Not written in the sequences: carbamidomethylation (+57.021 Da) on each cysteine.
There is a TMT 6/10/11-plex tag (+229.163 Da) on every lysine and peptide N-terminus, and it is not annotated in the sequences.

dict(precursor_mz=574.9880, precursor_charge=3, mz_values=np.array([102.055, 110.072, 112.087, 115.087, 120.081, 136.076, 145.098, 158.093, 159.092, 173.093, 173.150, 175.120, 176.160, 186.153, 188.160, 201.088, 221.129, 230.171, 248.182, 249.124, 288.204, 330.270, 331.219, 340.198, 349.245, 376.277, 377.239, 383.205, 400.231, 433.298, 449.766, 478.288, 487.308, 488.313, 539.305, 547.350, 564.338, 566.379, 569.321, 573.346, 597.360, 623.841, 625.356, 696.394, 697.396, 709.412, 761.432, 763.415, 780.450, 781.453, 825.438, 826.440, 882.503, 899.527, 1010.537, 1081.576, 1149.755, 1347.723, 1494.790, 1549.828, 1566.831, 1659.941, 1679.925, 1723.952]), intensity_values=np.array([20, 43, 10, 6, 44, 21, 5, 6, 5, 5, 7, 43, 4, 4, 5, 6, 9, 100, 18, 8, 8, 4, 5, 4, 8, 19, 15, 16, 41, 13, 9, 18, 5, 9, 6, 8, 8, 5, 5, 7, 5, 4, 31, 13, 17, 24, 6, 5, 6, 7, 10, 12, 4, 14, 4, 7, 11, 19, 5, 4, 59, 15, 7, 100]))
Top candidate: FTFAETAGLRPGAR
Chance of being right: 99%
Next best: none in contention
Calculated monoisotopic mass: 1721.9416 Da | Precursor error: +0.3 ppm | Share of listed intensity explained: 45% | Bond coverage: 7 of 13 | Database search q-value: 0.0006 | Protein: Signal-induced proliferation-associated protein 1 (SIPA1, Q96FS4) | Location: 714-727 | Residues the ladder does not order: T6-R10, P11-A13
Peak annotations:
Imm-E 102.055
Imm-R-NH3 112.087
Imm-F 120.081
y1-NH3 158.093
y1 175.120
tag ion 230.171
a1 349.245
b1 377.239
y4-NH3 383.205
y4 400.231
y9²⁺ 449.766
b2 478.288
y5-NH3 539.305
a3 597.360
b3 625.356
b4 696.394
y7-NH3 709.412
y8-NH3 780.450
b5 825.438
y10-NH3 1010.537
y11-NH3 1081.576

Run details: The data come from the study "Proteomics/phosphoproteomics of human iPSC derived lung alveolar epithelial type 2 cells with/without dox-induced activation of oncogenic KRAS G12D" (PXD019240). Sample origin: Homo sapiens. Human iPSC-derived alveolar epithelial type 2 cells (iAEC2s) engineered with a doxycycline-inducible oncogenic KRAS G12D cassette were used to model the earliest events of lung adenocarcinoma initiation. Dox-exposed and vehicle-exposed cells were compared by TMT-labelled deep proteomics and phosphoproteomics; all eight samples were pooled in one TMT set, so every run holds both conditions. Sample conditions: strain: iPSC line with NKX2-1 GFP and SFTPC tdTomato reporters; material: iPSC-derived alveolar epithelial type 2 cells; genotype: doxycycline-inducible KRAS G12D in AAVS1; extract: whole proteome; tmt mix: doxycycline vs vehicle. Proteins were digested with trypsin. The experiment used Q Exactive HF-X as its mass spectrometer. Multiply charged fragments may be listed at their singly charged m/z, since the data were charge-deconvoluted.